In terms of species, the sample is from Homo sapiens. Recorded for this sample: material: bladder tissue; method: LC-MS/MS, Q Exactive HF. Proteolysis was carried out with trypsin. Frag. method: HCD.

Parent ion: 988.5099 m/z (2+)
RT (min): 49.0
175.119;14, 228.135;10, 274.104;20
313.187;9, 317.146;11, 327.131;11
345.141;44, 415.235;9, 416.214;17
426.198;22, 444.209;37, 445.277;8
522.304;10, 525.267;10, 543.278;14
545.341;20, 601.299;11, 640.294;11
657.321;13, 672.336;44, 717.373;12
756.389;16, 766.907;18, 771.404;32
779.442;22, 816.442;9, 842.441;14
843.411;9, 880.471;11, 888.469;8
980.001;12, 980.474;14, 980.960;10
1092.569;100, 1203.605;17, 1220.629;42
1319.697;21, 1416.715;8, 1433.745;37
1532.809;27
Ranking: {"SEGAVVNVQPTDKEFTVR": "very strong, 99%"}
Calculated monoisotopic mass: 1975.0011 Da | Error: +2.1 ppm | Intensity explained: 78% | Protein match: Immunoglobulin superfamily member 3 (IGSF3, O75054) | Protein positions: 267-284 | Neutral mass: 1975.005 Da | Order not shown by the fragments: S1-E2, P10-D12, K13-E14, F15-V17
Fragment annotation: 175.119 = y1 | 228.135 = int(VQ) | 274.104 = b3 | 313.187 = int(VVN) | 317.146 = a4 | 327.131 = b4-H2O | 345.141 = b4 | 416.214 = a5 | 426.198 = b5-H2O | 444.209 = b5 | 522.304 = y4 | 525.267 = b6-H2O | 543.278 = b6 | 640.294 = b7-NH3 | 657.321 = b7 | 717.373 = y12²⁺ | 756.389 = b8 | 766.907 = y13²⁺ | 779.442 = y6 | 816.442 = y14²⁺ | 843.411 = b16-NH3²⁺ | 880.471 = y16²⁺ | 980.001 = precursor-NH3²⁺ | 1092.569 = y9 | 1203.605 = y10-NH3 | 1220.629 = y10 | 1319.697 = y11 | 1416.715 = y12-NH3 | 1433.745 = y12 | 1532.809 = y13